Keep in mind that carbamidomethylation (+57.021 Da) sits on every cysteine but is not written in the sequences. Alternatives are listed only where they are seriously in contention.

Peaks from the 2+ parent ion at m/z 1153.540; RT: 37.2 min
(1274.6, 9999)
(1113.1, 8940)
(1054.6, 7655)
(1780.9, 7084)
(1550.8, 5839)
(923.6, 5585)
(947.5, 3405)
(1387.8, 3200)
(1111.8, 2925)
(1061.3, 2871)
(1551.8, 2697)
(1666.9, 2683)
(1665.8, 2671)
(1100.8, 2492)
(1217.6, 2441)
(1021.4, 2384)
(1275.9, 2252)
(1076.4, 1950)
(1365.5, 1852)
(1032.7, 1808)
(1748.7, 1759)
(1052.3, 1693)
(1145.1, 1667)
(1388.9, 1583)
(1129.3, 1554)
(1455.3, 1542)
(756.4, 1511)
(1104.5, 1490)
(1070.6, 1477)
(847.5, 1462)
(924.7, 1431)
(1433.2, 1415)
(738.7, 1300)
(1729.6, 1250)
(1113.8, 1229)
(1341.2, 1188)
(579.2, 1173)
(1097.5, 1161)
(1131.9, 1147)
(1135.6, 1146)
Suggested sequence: GQGLGLN[Deamidated]DYLGYMGSTVEQFR - 0.95
Monoisotopic mass: 2305.0685 Da | Bond coverage: 10 of 20 | Species: Eubacterium limosum | Neutral mass: 2305.065 Da | Order not fixed by the main ion series: G1-Q2, G3-G5, G14-R21
Annotation:
* 1274.6 = y11
* 1054.6 = y9
* 1780.9 = y15
* 1550.8 = y13
* 923.6 = y8
* 947.5 = y16^2+
* 1387.8 = y12
* 1061.3 = y19^2+
* 1551.8 = y13 13C
* 1666.9 = y14 13C
* 1665.8 = y14
* 1217.6 = y10
* 1032.7 = y18^2+ or b10
* 1388.9 = y12 13C
* 756.4 = b8
* 924.7 = y8 13C

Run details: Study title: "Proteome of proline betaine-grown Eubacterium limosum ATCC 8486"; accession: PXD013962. This sample is of Eubacterium limosum origin. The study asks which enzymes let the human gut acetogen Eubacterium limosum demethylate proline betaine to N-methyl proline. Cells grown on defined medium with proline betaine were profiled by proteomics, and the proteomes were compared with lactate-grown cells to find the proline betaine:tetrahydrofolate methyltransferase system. Experimental condition: strain: ATCC 8486; material: cells; medium: defined medium with 50 mM proline betaine; treatment: growth substrate proline betaine. The digest was prepared with trypsin. Analysis was carried out on Orbitrap Fusion. Fragment masses are of low resolution, good to about 0.5 m/z.